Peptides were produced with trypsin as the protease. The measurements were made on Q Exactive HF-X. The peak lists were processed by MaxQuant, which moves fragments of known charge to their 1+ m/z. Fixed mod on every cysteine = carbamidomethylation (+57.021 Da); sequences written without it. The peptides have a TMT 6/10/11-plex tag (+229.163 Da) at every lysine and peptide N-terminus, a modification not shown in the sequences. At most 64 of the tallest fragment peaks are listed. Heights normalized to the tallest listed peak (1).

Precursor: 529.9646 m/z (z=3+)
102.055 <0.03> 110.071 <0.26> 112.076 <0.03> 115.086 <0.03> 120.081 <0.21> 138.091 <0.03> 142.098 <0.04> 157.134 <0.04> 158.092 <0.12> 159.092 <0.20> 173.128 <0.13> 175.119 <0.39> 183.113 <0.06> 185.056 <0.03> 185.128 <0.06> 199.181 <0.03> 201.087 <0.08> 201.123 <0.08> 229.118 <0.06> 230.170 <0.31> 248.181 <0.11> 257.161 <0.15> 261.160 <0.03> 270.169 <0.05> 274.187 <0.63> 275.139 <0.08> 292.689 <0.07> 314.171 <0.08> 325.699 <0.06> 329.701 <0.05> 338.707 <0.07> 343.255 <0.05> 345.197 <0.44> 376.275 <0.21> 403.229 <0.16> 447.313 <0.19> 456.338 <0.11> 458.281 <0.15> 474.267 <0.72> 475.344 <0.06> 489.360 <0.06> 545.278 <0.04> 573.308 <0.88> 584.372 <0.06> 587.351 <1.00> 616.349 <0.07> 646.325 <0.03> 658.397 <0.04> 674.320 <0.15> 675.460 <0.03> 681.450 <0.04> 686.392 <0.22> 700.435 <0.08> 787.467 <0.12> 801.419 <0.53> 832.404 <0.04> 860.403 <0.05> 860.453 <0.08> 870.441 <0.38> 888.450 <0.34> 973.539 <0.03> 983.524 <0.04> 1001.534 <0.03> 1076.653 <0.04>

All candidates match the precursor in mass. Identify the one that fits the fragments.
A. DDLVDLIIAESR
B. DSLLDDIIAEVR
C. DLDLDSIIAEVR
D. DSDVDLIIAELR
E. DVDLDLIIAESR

C fits best. Matching the b and y ions to the spectrum gives 3 for A, 10 for B, 14 for C, 3 for D and 2 for E.

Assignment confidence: 99%
Assignments: 175.12 is y1 | 274.19 is y2 | 403.23 is y3 | 474.27 is y4 | 587.35 is y5 | 700.44 is y6 | 787.47 is y7 | 345.20 is b1 | 458.28 is b2 | 573.31 is b3 | 686.39 is b4 | 801.42 is b5 | 888.45 is b6 | 1001.53 is b7 | 158.09 is y1-NH3 | 257.16 is y2-NH3 | 870.44 is b6-H2O | 983.52 is b7-H2O | 658.40 is a4 | 860.45 is a6 | 973.54 is a7 | 157.13 is int(IA-CO) | 173.13 is int(SI-CO) | 183.11 is int(SI-H2O) | 185.13 is int(IA) | 201.09 is int(AE) | 201.12 is int(SI) | 229.12 is int(LD) | 314.17 is int(IAE) | 102.06 is imm E | 230.17 is tag ion